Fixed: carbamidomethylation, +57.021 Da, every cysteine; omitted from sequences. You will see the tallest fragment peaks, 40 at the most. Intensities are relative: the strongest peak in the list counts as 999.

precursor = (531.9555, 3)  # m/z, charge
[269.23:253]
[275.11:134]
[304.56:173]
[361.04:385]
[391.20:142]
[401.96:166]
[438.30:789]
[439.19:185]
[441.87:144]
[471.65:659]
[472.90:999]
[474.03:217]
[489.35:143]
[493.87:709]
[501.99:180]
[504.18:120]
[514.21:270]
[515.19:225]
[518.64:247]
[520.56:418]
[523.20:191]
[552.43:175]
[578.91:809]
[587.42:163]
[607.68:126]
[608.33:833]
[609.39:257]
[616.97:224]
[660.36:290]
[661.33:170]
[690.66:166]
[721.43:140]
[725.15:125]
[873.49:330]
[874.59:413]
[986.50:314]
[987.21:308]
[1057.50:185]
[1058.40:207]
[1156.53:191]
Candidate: IPFISEADLAVYQK (prob. 0.99)
Elemental formula: C75H116N16O22
Theoretical neutral mass: 1592.8450 Da
Bond coverage: 6 of 13
Measured neutral mass: 1592.845 Da
Peak identities:
| m/z | ion |
|---|---|
| 608.33 | y5 |
| 578.91 | b11^2+ |
| 438.30 | y3 |
| 493.87 | b9^2+ |
| 520.56 | b10-18^2+ |
| 873.49 | b8 |
| 986.50 | b9 |
| 660.36 | b12^2+ |
| 609.39 | y5 isotope |
| 269.23 | y4^2+ |
| 518.64 | y9^2+ |
| 1156.53 | b11 |
| 439.19 | y3 isotope |
| 1057.50 | b10 |
| 721.43 | y6 |
| 275.11 | y2 |

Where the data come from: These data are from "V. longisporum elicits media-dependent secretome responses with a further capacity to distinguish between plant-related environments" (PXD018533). The sample is from Verticillium longisporum. Sample details: strain: Vl43; material: culture supernatant (exoproteome); medium: simulated xylem medium; time: 4 days in test medium after 4 days pre-culture. The enzyme used for digestion was trypsin. These are CID spectra acquired on LTQ Orbitrap Velos. Fragments were measured at unit resolution, so match them within 0.5 m/z.